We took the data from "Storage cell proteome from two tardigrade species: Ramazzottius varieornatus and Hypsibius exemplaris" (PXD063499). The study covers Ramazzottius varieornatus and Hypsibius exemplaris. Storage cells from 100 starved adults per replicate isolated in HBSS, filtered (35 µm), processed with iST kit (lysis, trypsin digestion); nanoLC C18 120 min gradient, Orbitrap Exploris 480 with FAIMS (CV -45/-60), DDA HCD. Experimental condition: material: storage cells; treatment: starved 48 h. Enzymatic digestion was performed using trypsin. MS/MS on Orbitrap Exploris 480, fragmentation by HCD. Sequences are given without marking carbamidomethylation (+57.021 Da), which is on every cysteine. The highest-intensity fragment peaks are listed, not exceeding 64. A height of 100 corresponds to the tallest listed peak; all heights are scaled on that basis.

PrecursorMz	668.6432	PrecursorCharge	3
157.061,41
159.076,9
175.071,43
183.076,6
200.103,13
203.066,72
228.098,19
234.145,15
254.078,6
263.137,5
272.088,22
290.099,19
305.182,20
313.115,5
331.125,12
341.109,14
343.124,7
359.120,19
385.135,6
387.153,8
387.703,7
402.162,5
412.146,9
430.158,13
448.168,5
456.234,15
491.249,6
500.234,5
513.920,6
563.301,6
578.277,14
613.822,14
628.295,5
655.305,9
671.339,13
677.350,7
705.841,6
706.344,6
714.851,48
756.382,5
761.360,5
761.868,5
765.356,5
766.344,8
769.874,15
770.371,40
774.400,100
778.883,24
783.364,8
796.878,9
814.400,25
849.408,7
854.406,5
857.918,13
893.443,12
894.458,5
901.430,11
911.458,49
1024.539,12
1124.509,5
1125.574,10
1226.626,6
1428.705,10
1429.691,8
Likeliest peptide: SDSSAQSDTTIHPVSADASK
Conf.: near certain, 99%
Modified residues: none; Calculated monoisotopic mass: 2002.9080 Da; Matched intensity: 77%; Bonds covered: 16 of 19; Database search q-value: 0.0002; Precursor neutral mass: 2002.908 Da; Order taken from the database: S1-D2, A16-D17, S19-K20
Annotation: 234.15 [y2], 305.18 [y3], 491.25 [y5], 578.28 [y6], 677.35 [y7], 774.40 [y8], 387.70 [y8^2], 911.46 [y9], 456.23 [y9^2], 1024.54 [y10], 563.30 [y11^2], 1226.63 [y12], 613.82 [y12^2], 671.34 [y13^2], 1428.71 [y14], 714.85 [y14^2], 778.88 [y15^2], 814.40 [y16^2], 857.92 [y17^2], 901.43 [y18^2], 203.07 [b2], 290.10 [b3], 448.17 [b5], 756.38 [y8-H2O], 893.44 [y9-H2O], 705.84 [y14-H2O^2], 706.34 [y14-NH3^2], 769.87 [y15-H2O^2], 770.37 [y15-NH3^2], 849.41 [y17-NH3^2], 272.09 [b3-H2O], 359.12 [b4-H2O], 430.16 [b5-H2O], 175.07 [a2], 159.08 [int. SA], 200.10 [int. AQ], 313.12 [int. QSD-H2O], 331.13 [int. QSD], 402.16 [int. AQSD]